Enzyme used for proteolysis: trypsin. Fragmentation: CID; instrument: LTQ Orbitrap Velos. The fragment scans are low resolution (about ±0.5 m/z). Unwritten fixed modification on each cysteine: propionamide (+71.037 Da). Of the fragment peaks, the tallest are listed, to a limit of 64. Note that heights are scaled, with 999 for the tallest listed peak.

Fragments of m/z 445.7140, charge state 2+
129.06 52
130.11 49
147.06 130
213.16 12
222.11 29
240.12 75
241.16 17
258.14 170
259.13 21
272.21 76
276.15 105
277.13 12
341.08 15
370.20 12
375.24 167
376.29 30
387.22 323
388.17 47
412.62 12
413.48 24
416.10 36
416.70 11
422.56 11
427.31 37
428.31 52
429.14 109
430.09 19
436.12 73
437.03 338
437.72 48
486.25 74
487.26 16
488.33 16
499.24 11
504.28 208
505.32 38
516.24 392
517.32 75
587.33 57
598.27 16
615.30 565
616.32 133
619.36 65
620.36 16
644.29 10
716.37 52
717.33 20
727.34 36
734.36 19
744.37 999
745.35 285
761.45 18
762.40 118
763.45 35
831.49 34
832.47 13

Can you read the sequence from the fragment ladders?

Precursor m/z = 445.7140, charge = 2+, neutral mass = 889.413 Da.

Reading from the C-terminal end, the y series starts at water plus a proton (19.018):
y1 147.06: +128.04 = K/Q
y2 276.15: +129.09 = E
y3 375.24: +99.09 = V
y4 504.28: +129.04 = E
y5 619.36: +115.08 = D
From the final y ion to the full peptide (MH+): 271.06 = maybe C(+71.04) + P, or D + R; order not shown

With a proton (1.007) as the starting point, the b ladder from the N-terminus reads:
b2 272.21: +271.20 = maybe C(+71.04) + P, or D + R; order not shown
b3 387.22: +115.01 = D
b4 516.24: +129.02 = E
b5 615.30: +99.06 = V
b6 744.37: +129.07 = E
Subtracting water and the last b ion from MH+: 128.04 = K/Q

Partial sequence: [271.20]DEVE(K/Q).

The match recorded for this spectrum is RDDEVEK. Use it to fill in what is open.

RD accounts for the 271.20 gap (calc. 271.128).
The peptide's calculated mass is 889.414 Da.

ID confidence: firm, 99%
Interpreted peaks: y1 147.06, y2-H2O 258.14, b2 272.21, y2 276.15, y3 375.24, y3 iso1 376.29, b3 387.22, b3 iso1 388.17, precursor-H2O²⁺ 437.03, y4-H2O 486.25, y4 504.28, y4 iso1 505.32, b4 516.24, b4 iso1 517.32, a5 587.33, b5 615.30, b5 iso1 616.32, y5 619.36, y5 iso1 620.36, b6-NH3 727.34, b6 744.37, b6 iso1 745.35